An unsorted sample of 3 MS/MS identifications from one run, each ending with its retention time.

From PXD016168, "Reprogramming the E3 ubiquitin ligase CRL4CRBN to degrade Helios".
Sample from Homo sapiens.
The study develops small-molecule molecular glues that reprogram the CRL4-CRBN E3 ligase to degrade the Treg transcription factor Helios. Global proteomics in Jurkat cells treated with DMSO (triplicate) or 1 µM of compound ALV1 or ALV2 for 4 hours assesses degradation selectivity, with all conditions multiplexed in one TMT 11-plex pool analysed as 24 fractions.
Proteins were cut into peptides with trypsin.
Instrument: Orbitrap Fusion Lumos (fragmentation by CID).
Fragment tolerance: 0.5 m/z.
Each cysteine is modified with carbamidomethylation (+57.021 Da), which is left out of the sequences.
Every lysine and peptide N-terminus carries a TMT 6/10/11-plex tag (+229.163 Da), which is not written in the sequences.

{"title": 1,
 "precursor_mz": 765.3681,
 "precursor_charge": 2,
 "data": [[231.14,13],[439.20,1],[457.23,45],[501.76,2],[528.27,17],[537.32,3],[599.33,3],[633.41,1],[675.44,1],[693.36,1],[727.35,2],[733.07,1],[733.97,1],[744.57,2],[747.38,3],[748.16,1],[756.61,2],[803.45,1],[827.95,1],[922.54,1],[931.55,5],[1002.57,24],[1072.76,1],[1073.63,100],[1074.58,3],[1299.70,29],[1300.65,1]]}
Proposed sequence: STEQQQAAPEPD, almost certain, 99%
Annotation:
ion	m/z
y(2)	231.14
y(4)	457.23
y(5)	528.27
y(6)	599.33
b(4)	675.44
b(5)	803.45
b(6)	931.55
b(7)	1002.57
b(8)	1073.63
b(10)	1299.70
precursor-H2O++	756.61
b(8) 13C	1074.58
b(10) 13C	1300.65
Elution time: 17.2 minutes

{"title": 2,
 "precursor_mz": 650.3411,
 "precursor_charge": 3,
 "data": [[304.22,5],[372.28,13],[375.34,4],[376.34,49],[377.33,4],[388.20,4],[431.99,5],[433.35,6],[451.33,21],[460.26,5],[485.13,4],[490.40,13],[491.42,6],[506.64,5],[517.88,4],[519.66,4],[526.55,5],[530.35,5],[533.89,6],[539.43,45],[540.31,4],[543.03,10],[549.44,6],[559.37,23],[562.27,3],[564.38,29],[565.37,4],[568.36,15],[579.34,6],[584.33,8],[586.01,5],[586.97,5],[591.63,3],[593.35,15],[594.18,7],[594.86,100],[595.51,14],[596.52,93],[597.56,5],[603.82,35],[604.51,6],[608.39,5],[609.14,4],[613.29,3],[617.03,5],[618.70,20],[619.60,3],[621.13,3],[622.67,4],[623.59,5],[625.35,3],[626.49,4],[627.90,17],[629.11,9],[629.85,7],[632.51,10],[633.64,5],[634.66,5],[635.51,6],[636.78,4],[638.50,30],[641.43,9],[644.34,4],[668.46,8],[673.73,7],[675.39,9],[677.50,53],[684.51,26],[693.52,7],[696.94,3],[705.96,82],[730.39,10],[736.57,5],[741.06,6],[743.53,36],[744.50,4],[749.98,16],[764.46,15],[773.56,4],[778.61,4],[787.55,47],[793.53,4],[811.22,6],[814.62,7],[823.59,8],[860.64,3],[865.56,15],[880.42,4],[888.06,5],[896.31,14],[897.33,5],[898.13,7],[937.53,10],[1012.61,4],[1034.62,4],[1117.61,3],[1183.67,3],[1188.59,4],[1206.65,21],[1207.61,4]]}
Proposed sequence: QLFGDDETAFGYK, almost certain, 99%
Annotation:
ion	m/z
y(1)	376.34
y(2)	539.43
y(3)	596.52
y(4)	743.53
y(4)++	372.28
y(5)	814.62
b(4)	675.39
b(7)	1034.62
b(7)++	517.88
b(8)++	568.36
b(9)	1206.65
b(9)++	603.82
b(10)++	677.50
b(11)++	705.96
b(12)++	787.55
b(8)-H2O	1117.61
b(8)-H2O++	559.37
b(9)-H2O++	594.86
b(10)-H2O++	668.46
y(1) 13C	377.33
y(2) 13C	540.31
y(3) 13C	597.56
y(4) 13C	744.50
b(9) 13C	1207.61
Elution time: 152.2 minutes

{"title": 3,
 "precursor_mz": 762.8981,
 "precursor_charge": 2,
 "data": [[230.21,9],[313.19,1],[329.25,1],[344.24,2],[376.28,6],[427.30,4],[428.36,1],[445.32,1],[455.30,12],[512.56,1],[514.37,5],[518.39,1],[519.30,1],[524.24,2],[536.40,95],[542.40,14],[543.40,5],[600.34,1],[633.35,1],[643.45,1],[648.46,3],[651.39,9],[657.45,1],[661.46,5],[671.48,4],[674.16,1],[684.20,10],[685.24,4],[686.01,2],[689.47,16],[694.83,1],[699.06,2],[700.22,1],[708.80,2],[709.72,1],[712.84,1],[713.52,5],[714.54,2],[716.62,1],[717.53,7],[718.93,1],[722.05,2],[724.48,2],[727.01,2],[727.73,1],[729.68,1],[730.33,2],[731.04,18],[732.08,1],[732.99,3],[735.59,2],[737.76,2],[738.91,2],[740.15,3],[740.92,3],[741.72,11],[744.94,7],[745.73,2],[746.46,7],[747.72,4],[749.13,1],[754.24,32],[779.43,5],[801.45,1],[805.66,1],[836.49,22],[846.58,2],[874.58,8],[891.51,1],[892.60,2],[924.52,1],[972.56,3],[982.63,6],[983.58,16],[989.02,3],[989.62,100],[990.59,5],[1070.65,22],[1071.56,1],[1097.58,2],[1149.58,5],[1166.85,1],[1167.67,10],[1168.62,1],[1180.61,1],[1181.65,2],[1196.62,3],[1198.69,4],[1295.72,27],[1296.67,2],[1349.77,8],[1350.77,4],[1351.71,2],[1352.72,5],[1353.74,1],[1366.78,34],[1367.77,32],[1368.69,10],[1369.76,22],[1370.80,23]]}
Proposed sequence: PQSFGQDCK, almost certain, 99%
Annotation:
ion	m/z
y(1)	376.28
y(2)	536.40
y(3)	651.39
y(4)	779.43
y(5)	836.49
y(6)	983.58
y(7)	1070.65
y(8)	1198.69
b(2)	455.30
b(3)	542.40
b(4)	689.47
b(5)	746.46
b(6)	874.58
b(7)	989.62
b(8)	1149.58
y(8)-NH3	1181.65
b(4)-H2O	671.48
b(7)-NH3	972.56
a(2)	427.30
a(3)	514.37
a(4)	661.46
precursor-H2O++	754.24
b(3) 13C	543.40
b(7) 13C	990.59
y(7) 13C	1071.56
Elution time: 43.1 minutes